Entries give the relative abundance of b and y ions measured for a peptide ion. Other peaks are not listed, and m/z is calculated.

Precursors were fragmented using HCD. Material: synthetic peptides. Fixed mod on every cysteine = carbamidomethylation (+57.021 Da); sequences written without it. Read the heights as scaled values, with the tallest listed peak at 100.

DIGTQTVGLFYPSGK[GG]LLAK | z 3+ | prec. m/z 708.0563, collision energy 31
* 147.113:6 y1
* 218.150:6 y2
* 229.118:26 b2
* 286.140:9 b3
* 331.234:4 y3
* 387.187:6 b4
* 444.318:4 y4
* 464.285:67 y8 2+
* 515.246:2 b5
* 545.816:16 y9 2+
* 616.294:2 b6
* 619.351:2 y10 2+
* 686.456:1 y5
* 704.403:6 y12 2+
* 715.362:2 b7
* 743.477:7 y6
* 753.938:3 y13 2+
* 772.384:4 b8
* 804.461:8 y14 2+
* 830.509:15 y7
* 885.468:7 b9
* 927.562:100 y8
* 947.525:6 y17 2+
* 1032.536:4 b10
* 1090.625:25 y9
* 1237.694:16 y10
* 1350.778:3 y11
* 1407.799:14 y12
* 1506.868:3 y13

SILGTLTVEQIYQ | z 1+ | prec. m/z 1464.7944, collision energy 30
* 147.076:39 y1
* 201.123:55 b2
* 310.140:100 y2
* 314.207:39 b3
* 472.277:76 b5
* 551.282:26 y4
* 585.361:66 b6
* 686.408:76 b7
* 785.477:45 b8
* 914.519:42 b9
* 1042.578:53 b10
* 1155.662:34 b11

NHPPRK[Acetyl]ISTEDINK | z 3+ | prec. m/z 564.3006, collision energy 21
* 147.113:2 y1
* 252.109:32 b2
* 261.156:1 y2
* 374.240:4 y3
* 659.331:11 b11 2+
* 671.870:2 y11 2+
* 715.873:5 b12 2+
* 720.396:100 y12 2+
* 772.894:4 b13 2+

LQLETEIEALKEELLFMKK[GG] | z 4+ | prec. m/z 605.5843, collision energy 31
* 242.150:100 b2
* 260.649:3 y3 2+
* 261.156:17 y1
* 334.183:11 y4 2+
* 355.234:11 b3
* 389.251:26 y2
* 390.725:5 y5 2+
* 484.277:7 b4
* 520.291:35 y3
* 585.324:4 b5
* 612.338:4 y14 3+
* 640.358:9 y9 2+
* 667.360:84 y4
* 696.900:7 y10 2+
* 699.380:10 b12 2+
* 714.367:17 b6
* 732.418:24 y11 2+
* 763.901:33 b13 2+
* 769.415:34 y18 3+
* 780.444:29 y5
* 796.939:36 y12 2+
* 820.443:7 b14 2+
* 827.451:8 b7
* 853.482:25 y13 2+
* 893.528:5 y6
* 918.003:17 y14 2+
* 968.527:50 y15 2+
* 1022.570:4 y7
* 1027.531:5 b9
* 1033.048:36 y16 2+
* 1140.615:5 b10
* 1151.613:4 y8
* 1526.795:4 b13

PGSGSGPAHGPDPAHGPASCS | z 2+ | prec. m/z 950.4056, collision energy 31
* 155.081:14 b2
* 242.114:20 b3
* 266.081:6 y2
* 299.135:3 b4
* 353.113:6 y3
* 386.167:4 b5
* 443.188:4 b6
* 521.202:26 y5
* 578.224:44 y6
* 593.268:6 b14 2+
* 611.278:9 b8
* 661.797:5 b15 2+
* 690.308:7 b16 2+
* 715.283:30 y7
* 748.337:42 b9
* 757.826:4 y16 2+
* 774.353:16 b18 2+
* 805.359:14 b10
* 817.869:5 b19 2+
* 829.852:4 y18 2+
* 873.368:8 y19 2+
* 883.373:91 y9
* 897.884:7 b20 2+
* 901.879:4 y20 2+
* 1017.438:100 b12
* 1095.452:8 y11
* 1152.474:29 y12
* 1185.528:12 b14
* 1289.533:12 y13
* 1322.587:26 b15
* 1379.609:11 b16
* 1457.623:5 y15

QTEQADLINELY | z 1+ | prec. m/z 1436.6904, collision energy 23
* 487.215:3 b4
* 538.251:3 y4
* 558.252:9 b5
* 651.335:3 y5
* 673.279:13 b6
* 764.419:6 y6
* 786.363:47 b7
* 879.446:6 y7
* 899.447:82 b8
* 950.483:8 y8
* 1013.490:24 b9
* 1078.542:8 y9
* 1142.532:67 b10
* 1207.584:6 y10
* 1255.616:100 b11

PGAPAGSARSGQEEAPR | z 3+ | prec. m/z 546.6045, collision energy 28
* 155.081:17 b2
* 226.119:28 b3
* 323.171:2 b4
* 343.209:2 y3
* 394.208:2 b5
* 550.776:1 y10 2+
* 594.292:2 y11 2+
* 622.803:12 y12 2+
* 658.321:13 y13 2+
* 706.847:100 y14 2+
* 742.366:15 y15 2+
* 770.877:40 y16 2+

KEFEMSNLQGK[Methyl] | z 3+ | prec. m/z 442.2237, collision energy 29
* 161.128:18 y1
* 218.150:71 y2
* 230.150:6 y4 2+
* 258.145:29 b2
* 346.208:76 y3
* 405.213:25 b3
* 459.293:71 y4
* 460.729:6 y8 2+
* 534.256:100 b4
* 573.336:68 y5
* 660.367:68 y6
* 665.296:35 b5
* 752.328:18 b6
* 866.371:10 b7

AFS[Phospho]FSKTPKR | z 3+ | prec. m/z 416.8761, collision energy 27
* 175.119:48 y1
* 200.637:21 y3 2+
* 219.113:41 b2
* 251.161:21 y4 2+
* 303.214:7 y2
* 315.208:12 y5 2+
* 358.724:34 y6 2+
* 386.111:9 b3
* 400.267:100 y3
* 432.259:50 y7 2+
* 501.314:59 y4
* 515.758:96 y8 2+
* 589.292:13 y9 2+
* 629.409:20 y5
* 716.441:17 y6

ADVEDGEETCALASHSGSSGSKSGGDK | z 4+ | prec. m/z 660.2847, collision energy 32
* 147.113:11 y1
* 187.071:71 b2
* 262.140:3 y2
* 286.140:42 b3
* 319.161:1 y3
* 376.183:7 y4
* 397.518:2 y13 3+
* 411.701:2 y9 2+
* 415.182:14 b4
* 426.529:2 y14 3+
* 450.208:5 y15 3+
* 455.217:1 y10 2+
* 463.215:14 y5
* 483.728:2 y11 2+
* 487.902:2 y16 3+
* 511.582:3 y17 3+
* 527.244:8 y12 2+
* 530.209:10 b5
* 564.925:13 y18 3+
* 591.310:2 y6
* 595.773:25 y13 2+
* 598.608:14 y19 3+
* 639.289:49 y14 2+
* 641.622:12 y20 3+
* 674.808:89 y15 2+
* 678.342:3 y7
* 684.636:4 y21 3+
* 703.643:16 y22 3+
* 716.273:3 b7
* 731.350:67 y16 2+
* 735.363:6 y8
* 741.985:22 y23 3+
* 766.869:75 y17 2+
* 773.992:3 b24 3+
* 785.000:10 y24 3+
* 818.022:2 y25 3+
* 822.395:7 y9
* 845.316:2 b8
* 846.884:86 y18 2+
* 897.408:100 y19 2+
* 909.427:4 y10
* 961.929:59 y20 2+
* 966.449:14 y11
* 1026.450:6 y21 2+
* 1053.481:21 y12
* 1054.961:14 y22 2+
* 1112.475:12 y23 2+
* 1176.996:1 y24 2+
* 1190.540:7 y13
* 1277.572:7 y14
* 1348.609:5 y15
* 1461.693:2 y16

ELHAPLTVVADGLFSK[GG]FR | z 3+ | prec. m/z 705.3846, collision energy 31
* 175.119:10 y1
* 322.187:12 y2
* 380.193:10 b3
* 399.716:13 y5 2+
* 431.245:18 b8 2+
* 451.230:18 b4
* 480.779:18 b9 2+
* 516.298:7 b10 2+
* 564.325:18 y3
* 573.811:9 b11 2+
* 577.801:5 y9 2+
* 602.322:10 b12 2+
* 627.336:5 y10 2+
* 651.357:63 y4
* 661.367:9 b6
* 727.394:9 y12 2+
* 732.398:4 b14 2+
* 762.414:31 b7
* 798.426:100 y5
* 832.462:8 y14 2+
* 861.483:60 b8
* 911.510:14 y6
* 936.510:7 y16 2+
* 960.551:23 b9
* 968.531:40 y7
* 1083.558:43 y8
* 1154.595:39 y9
* 1203.637:18 b12
* 1253.664:10 y10
* 1316.721:6 b13

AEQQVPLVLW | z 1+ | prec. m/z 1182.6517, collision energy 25
* 318.181:2 y2
* 329.146:3 b3
* 457.204:16 b4
* 556.273:50 b5
* 627.386:100 y5
* 653.325:3 b6
* 726.455:5 y6
* 766.409:18 b7
* 865.478:49 b8
* 978.562:26 b9

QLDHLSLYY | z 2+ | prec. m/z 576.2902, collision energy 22
* 182.081:100 y1
* 242.150:2 b2
* 345.145:64 y2
* 347.680:2 b6 2+
* 404.222:10 b7 2+
* 458.229:3 y3
* 485.753:23 b8 2+
* 494.236:1 b4
* 545.261:2 y4
* 607.320:6 b5
* 658.345:1 y5
* 694.352:11 b6
* 807.436:82 b7
* 910.430:4 y7
* 970.499:77 b8